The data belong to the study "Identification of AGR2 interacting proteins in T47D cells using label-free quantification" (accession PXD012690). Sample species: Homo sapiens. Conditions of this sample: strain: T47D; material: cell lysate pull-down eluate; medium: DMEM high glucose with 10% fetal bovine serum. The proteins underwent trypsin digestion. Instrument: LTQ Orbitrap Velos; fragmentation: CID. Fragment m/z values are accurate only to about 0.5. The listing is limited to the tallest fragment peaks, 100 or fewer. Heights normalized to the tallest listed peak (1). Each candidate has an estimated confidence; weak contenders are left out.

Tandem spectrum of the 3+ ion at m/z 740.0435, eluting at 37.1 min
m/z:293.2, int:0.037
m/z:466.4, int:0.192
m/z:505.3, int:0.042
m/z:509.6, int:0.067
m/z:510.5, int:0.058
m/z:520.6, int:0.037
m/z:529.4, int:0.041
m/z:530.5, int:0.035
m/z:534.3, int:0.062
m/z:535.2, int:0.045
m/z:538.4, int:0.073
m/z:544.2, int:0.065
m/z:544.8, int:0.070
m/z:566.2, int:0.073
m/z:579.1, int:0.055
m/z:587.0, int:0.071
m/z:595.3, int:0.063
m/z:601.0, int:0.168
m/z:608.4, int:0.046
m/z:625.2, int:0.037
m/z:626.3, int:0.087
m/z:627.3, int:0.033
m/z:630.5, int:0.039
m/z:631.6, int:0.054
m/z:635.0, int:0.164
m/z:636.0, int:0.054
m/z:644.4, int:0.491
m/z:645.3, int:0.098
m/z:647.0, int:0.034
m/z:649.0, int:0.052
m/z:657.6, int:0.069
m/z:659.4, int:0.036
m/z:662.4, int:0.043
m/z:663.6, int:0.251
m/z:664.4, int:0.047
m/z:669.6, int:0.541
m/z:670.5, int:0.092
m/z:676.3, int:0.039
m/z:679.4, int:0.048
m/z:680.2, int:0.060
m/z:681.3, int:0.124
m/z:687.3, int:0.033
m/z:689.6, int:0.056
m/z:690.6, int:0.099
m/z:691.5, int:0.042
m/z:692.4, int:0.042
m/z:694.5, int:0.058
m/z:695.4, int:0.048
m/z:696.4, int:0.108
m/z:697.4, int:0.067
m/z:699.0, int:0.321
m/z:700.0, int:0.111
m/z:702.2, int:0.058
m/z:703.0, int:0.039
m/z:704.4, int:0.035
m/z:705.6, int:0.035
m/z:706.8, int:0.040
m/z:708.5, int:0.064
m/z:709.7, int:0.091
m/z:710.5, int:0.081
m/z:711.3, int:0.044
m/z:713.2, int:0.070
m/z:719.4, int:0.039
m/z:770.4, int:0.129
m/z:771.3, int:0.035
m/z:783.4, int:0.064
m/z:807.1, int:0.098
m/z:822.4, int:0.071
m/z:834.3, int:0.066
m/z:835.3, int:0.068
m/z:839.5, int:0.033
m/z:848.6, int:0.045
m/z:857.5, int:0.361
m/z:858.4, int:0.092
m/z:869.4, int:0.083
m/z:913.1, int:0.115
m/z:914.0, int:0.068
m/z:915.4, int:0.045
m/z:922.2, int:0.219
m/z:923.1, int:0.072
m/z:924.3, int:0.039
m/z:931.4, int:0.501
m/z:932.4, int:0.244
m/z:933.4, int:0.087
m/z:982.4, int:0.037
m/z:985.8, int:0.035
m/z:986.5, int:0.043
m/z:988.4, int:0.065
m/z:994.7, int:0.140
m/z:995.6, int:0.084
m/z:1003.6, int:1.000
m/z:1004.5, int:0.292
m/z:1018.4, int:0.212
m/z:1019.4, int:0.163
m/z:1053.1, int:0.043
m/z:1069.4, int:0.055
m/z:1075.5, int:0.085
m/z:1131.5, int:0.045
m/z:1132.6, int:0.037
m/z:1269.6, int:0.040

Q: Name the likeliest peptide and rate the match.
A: LVYETTDKHLSPDGQYVPR
Confidence: 99%

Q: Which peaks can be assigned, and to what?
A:
466.4  y8 2+ or y12 3+
505.3  b4
534.3  y4
601.0  b10 2+
635.0  y11 2+
644.4  b11 2+ or y5-H2O
662.4  y5
669.6  y17 3+
699.0  y12 2+
719.4  y6
770.4  b14-NH3 2+ or b14-H2O 2+
807.1  y14 2+
822.4  b7
857.5  y15 2+
913.1  y16-H2O 2+
922.2  y16 2+
931.4  y8
994.7  y17-H2O 2+
1003.6  y17 2+
1018.4  y9
1019.4  y9 M+1
1053.1  y18 2+
1131.5  y10
1132.6  y10 M+1

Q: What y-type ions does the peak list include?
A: y4, y5, y6, y8, y9, y10, y11, y12, y14, y15, y16, y17 and y18.

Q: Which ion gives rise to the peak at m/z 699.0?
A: Assignment for m/z 699.0: y12 2+, i.e. the last 12 residues (KHLSPDGQYVPR), charge 2+.

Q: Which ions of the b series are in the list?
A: b4, b7 and b10.

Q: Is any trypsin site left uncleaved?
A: The peptide has 1, after K8.